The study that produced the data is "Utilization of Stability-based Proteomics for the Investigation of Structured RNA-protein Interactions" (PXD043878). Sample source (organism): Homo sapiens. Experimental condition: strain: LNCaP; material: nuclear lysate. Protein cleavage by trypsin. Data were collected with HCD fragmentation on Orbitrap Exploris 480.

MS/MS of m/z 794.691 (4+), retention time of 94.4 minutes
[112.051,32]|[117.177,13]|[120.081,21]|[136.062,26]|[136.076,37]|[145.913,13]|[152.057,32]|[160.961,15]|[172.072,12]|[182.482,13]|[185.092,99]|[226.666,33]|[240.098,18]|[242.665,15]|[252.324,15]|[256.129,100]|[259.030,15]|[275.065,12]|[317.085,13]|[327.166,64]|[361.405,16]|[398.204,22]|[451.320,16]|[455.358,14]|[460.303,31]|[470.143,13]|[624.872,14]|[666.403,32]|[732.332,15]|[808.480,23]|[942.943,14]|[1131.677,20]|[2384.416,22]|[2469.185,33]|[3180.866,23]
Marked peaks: 451.320 is y1+, 460.303 is y5++, 1131.677 is y7+, 666.403 is y9++, 808.480 is y12++, 185.092 is b2+, 256.129 is b3+, 327.166 is b4+, 398.204 is b5+, 172.072 is int GN, 120.081 is immonium F, 136.076 is immonium Y
Leading candidate: [+42.0106]-AAAAAEQQQFYLLLGNLLSPDNVVRK[+304.2071] (confidence 90%)
Modifications: acetylation on the N-terminus and a TMTpro tag on K26; Formula: C137[13C]7H232N36[15N]2O42; Matched intensity: 53%; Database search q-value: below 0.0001; Source protein: Importin-5 (IPO5, O00410); Position in protein: 2-27; Protein's organism: Homo sapiens; Measured neutral mass: 3174.735 Da